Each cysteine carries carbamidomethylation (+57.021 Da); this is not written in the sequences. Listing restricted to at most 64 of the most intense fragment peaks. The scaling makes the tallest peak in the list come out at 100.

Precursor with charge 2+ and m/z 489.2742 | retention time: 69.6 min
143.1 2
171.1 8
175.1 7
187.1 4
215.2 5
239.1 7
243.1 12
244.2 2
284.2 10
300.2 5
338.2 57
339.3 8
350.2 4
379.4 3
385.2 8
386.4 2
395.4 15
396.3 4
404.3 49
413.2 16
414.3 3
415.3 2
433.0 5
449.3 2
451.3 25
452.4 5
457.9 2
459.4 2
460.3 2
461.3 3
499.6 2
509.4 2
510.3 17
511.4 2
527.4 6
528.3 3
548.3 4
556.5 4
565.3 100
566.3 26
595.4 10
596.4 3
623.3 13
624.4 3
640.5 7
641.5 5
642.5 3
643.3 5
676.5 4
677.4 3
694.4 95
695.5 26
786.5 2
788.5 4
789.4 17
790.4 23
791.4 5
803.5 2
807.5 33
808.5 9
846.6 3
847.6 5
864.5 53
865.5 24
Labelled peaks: y(1) (175.1); y(2) (338.2); y(3) (451.3); y(4) (565.3); y(5) (694.4); y(6) (807.5); y(6)++ (404.3); y(7) (864.5); b(2) (171.1); b(3) (284.2); b(4) (413.2); b(5) (527.4); b(6) (640.5); b(7) (803.5); y(4)-NH3 (548.3); y(6)-H2O (789.4); y(6)-NH3 (790.4); b(5)-NH3 (510.3); b(6)-NH3 (623.3); a(2) (143.1); a(4) (385.2); b(4) isotope (414.3); y(3) isotope (452.4); b(5)-NH3 isotope (511.4); b(5) isotope (528.3); y(4) isotope (566.3); b(6)-NH3 isotope (624.4); y(5) isotope (695.5); y(6)-NH3 isotope (791.4); y(6) isotope (808.5); y(7) isotope (865.5)
Leading candidate: LGLENLYR (99%)
Chemical formula: C44H72N12O13; Intensity explained: 82%; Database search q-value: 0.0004; Source protein: Phosphopentomutase (DeoB, Q601I1); Species: Mesomycoplasma hyopneumoniae; Order not shown by the fragments: none

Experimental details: The study covers Mesomycoplasma hyopneumoniae 232 and Mycoplasma feriruminatoris. Conditions of this sample: strain: 232; material: cells; medium: Hayflick medium without glucose with 0.5% sodium pyruvate; time: 48 h growth. The peptides come from proteins digested with trypsin. For these measurements the instrument was LTQ Orbitrap Velos and fragmentation was done by CID. MS2 resolution: low (0.5 m/z tolerance).